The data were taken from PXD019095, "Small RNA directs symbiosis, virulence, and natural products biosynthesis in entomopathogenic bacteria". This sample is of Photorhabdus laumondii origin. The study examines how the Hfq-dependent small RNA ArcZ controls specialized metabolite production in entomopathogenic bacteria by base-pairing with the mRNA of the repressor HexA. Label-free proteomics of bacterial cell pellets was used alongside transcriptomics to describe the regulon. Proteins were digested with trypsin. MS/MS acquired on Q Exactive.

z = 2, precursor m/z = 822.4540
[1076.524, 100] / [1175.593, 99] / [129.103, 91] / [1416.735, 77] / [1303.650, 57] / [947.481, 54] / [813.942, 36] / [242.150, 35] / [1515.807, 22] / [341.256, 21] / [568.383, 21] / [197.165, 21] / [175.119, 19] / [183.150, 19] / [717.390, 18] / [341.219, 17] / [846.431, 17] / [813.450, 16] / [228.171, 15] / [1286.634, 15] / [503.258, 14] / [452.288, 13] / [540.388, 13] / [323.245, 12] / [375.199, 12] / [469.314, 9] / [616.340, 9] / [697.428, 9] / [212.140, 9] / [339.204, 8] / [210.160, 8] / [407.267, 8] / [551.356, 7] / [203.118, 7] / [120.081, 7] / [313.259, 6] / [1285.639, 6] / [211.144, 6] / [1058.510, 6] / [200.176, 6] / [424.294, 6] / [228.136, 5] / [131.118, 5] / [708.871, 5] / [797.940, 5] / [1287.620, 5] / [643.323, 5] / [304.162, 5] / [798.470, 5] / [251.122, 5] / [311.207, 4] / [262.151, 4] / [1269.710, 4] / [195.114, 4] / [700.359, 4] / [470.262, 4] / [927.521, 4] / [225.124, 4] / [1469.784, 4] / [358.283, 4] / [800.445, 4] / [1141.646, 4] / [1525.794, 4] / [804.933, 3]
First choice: KVLQVETETLQAER
How sure: almost certain, 99%
Elemental formula: C70H122N20O25 | Monoisotopic mass: 1642.8890 Da | Explained intensity: 79% | Bond coverage: 13 of 13 | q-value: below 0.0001 | Source protein: Serine--tRNA ligase (serS, Q7N6E7) | Location: 38-51 | Taxon: Photorhabdus laumondii | Order not fixed by the main ion series: none
Marked peaks: 1076.524 y9+; 1175.593 y10+; 1416.735 y12+; 1303.650 y11+; 947.481 y8+; 813.942 precursor-NH3++; 242.150 LQ internal; 1515.807 y13+; 341.256 b3+; 568.383 b5+; 175.119 y1+; 717.390 y6+; 341.219 VLQ internal; 846.431 y7+; 813.450 precursor-H2O++; 228.171 b2+; 1286.634 y11-NH3+; 503.258 y4+; 452.288 b4-NH3+; 540.388 a5+; 323.245 b3-H2O+; 375.199 y3+; 469.314 b4+; 616.340 y5+; 697.428 b6+; 210.160 b2-H2O+; 551.356 b5-NH3+; 313.259 a3+; 1285.639 y11-H2O+; 211.144 b2-NH3+; 1058.510 y9-H2O+; 200.176 a2+; 228.136 QV internal; 708.871 y12++; 1287.620 y11-NH3+ M+1; 643.323 y11-H2O++; 304.162 y2+; 798.470 b7+; 1269.710 b11+; 700.359 y6-NH3+; 470.262 LQVE internal; 927.521 b8+; 1469.784 b13+; 1141.646 b10+